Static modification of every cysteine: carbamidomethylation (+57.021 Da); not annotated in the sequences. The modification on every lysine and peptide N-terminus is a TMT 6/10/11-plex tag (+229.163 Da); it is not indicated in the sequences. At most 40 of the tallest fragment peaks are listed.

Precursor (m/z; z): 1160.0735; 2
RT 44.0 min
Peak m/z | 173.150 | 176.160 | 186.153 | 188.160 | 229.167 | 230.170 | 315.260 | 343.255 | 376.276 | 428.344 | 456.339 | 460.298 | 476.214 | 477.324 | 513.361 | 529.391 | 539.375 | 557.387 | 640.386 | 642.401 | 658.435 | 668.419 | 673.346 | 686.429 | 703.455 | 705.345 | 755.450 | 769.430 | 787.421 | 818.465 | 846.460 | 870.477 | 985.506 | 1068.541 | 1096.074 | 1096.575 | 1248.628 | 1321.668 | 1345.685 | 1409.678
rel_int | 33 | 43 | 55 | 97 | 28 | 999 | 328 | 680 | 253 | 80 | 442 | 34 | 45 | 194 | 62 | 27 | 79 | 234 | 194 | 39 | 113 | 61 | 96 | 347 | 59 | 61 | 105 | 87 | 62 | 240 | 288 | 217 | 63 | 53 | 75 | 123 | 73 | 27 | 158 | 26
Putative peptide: LLTECPPM(+15.99)M(+15.99)DTEYTK (0.99)
Formula: C94[13C]8H165N19[15N]2O33S3 | Mass error: +3.2 ppm | Matched intensity: 80% | Backbone bonds with an ion: 11 of 14 | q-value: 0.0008 | From protein: Exportin-2 (Cse1l, Q9ERK4) | Location: 849-863 | Organism: Mus musculus | Order taken from the database: P6-M9
Annotated peaks: 230.17 = cleaved tag, 315.26 = a1, 343.26 = b1, 376.28 = y1, 428.34 = a2, 456.34 = b2, 460.30 = y2-NH3, 477.32 = y2, 529.39 = a3, 539.38 = b3-H2O, 557.39 = b3, 640.39 = y3, 658.44 = a4, 668.42 = b4-H2O, 686.43 = b4, 769.43 = y4, 818.47 = a5, 846.46 = b5, 870.48 = y5, 985.51 = y6, 1068.54 = y7-CH4SO, 1409.68 = y10-CH4SO

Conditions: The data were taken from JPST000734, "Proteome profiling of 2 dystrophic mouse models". The specimen is from Mus musculus. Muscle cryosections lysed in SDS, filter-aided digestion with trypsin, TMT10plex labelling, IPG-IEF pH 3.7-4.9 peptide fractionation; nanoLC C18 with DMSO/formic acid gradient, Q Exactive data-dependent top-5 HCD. The sample: strain: C57BL/6 background; material: tibialis anterior muscle; health: mixed: healthy and Duchenne muscular dystrophy models; multiplexed genotypes: wild type, mdx, mdx52 (3 mice each); fraction: IEF fraction 28. Digestion: trypsin. Instrument: Q Exactive, HCD.